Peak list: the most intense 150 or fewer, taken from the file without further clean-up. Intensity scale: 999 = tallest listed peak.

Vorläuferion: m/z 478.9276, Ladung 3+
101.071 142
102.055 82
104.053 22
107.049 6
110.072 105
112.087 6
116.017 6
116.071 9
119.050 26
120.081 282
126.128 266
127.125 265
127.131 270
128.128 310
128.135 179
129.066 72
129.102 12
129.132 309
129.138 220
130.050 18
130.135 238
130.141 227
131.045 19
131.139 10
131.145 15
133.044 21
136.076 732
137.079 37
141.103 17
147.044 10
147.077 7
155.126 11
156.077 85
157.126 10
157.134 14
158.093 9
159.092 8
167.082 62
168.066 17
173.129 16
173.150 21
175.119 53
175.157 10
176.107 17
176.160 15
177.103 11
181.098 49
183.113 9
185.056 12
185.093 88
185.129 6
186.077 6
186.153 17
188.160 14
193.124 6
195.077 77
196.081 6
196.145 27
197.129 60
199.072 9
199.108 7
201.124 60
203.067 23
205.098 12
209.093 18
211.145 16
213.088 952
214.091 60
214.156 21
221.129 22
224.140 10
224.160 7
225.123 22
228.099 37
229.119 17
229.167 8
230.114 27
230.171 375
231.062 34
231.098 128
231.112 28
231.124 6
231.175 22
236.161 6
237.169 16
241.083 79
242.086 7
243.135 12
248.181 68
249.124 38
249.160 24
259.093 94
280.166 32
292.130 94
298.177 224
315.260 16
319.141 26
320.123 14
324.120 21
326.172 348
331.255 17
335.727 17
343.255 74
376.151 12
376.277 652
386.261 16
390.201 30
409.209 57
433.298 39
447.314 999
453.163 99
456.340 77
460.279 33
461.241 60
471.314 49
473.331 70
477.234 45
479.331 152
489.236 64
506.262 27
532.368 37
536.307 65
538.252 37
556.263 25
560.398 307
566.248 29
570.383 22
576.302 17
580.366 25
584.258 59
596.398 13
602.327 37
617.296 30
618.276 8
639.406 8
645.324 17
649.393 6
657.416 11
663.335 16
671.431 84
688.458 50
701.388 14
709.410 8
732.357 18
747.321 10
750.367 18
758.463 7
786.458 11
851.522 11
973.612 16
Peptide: EEPDIYQIAK(tmt), 0.99
Mods: a TMT 6/10/11-plex tag on K10
Calculated monoisotopic mass: 1433.7605 Da
Mass error: +0.3 ppm
Matched intensity: 71%
From protein: Tight junction protein 1 (TJP1, Q07157)
Species: Homo sapiens
Precursor neutral mass: 1433.761 Da
Labelled peaks:
101.071,imm Q
102.055,a1
126.128,reporter
127.125,reporter
127.131,reporter
128.128,reporter
128.135,reporter
129.132,reporter
129.138,reporter
130.135,reporter
130.141,reporter
131.139,reporter
131.145,reporter
136.076,imm Y
137.079,imm Y M+1
157.134,internal-IA-28
185.093,internal-PD-28
185.129,internal-IA
201.124,internal-DI-28
213.088,internal-PD
214.091,internal-PD M+1
224.160,y2(2+)
229.119,internal-DI
230.171,cleaved tag
231.098,a2
241.083,b2-18
242.086,b2-18 M+1
259.093,b2
292.130,internal-YQ
326.172,internal-PDI
376.277,y1
447.314,y2
453.163,b4-18
489.236,internal-PDIY
556.263,a5
560.398,y3
566.248,b5-18
584.258,b5
617.296,internal-PDIYQ
671.431,y4-17
688.458,y4
747.321,b6
851.522,y5

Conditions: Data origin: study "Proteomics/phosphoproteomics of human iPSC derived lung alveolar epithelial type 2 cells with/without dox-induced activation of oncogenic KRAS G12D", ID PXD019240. Origin (species): Homo sapiens. Sample details: strain: iPSC line with NKX2-1 GFP and SFTPC tdTomato reporters; material: iPSC-derived alveolar epithelial type 2 cells; genotype: doxycycline-inducible KRAS G12D in AAVS1; extract: whole proteome; tmt mix: doxycycline vs vehicle. Proteins were cut into peptides with trypsin. Which instrument? Q Exactive HF-X. The software merged each recognised isotope cluster into one peak at charge 1.